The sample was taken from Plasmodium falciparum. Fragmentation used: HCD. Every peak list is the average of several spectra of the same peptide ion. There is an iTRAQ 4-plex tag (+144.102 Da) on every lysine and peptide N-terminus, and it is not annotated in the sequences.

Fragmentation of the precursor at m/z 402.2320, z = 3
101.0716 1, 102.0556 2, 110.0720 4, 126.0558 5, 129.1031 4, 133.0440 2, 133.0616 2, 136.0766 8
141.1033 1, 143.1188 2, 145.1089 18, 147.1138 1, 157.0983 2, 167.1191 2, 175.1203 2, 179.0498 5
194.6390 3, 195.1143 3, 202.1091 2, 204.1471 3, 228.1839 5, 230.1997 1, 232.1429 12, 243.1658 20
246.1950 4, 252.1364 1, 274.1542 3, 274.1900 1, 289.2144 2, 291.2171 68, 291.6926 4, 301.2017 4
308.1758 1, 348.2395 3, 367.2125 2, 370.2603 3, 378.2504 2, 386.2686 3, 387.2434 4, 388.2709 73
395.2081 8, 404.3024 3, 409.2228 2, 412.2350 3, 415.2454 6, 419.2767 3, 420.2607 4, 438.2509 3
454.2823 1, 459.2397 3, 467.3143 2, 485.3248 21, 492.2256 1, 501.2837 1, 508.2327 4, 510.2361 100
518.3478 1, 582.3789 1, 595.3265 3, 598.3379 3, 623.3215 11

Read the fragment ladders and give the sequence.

From precursor m/z 402.2320 and charge 3+, the neutral mass comes to 1203.674 Da.

y ions in order from the C-terminus, measured from water plus a proton (19.018):
y1 291.2171: +272.1993 = K(+144.10)
y2 388.2709: +97.0538 = P
y3 485.3248: +97.0539 = P
y4 582.3789: +97.0541 = P
Step from the last y ion to MH+: 622.30 = an unresolved gap

b ions: N-terminus first, starting mass one proton (1.007):
b1 232.1429: +231.1356 = S with the terminal +144.10
b2 395.2081: +163.0652 = Y
b3 510.2361: +115.0280 = D
b4 623.3215: +113.0854 = L/I

Sequence matched: SYDIPPPK (theoretical mass 1203.674 Da). Telling L from I takes more than these masses.

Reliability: firm
Matched peaks: 291.22 y1 +K, 388.27 y2 +P, 194.64 y2++, 485.32 y3 +P, 243.17 y3++, 582.38 y4 +P, 291.69 y4++, 348.24 y5++ +I, 232.14 b1 +S, 395.21 b2 +Y, 510.24 b3 +D, 623.32 b4 +I, 274.19 y1-NH3, 370.26 y2-H2O, 467.31 y3-H2O, 492.23 b3-H2O, 204.15 a1, 367.21 a2, 595.33 a4, 167.12 internal-PP-CO, 195.11 internal-PP, 136.08 Y immonium, 145.11 intact tag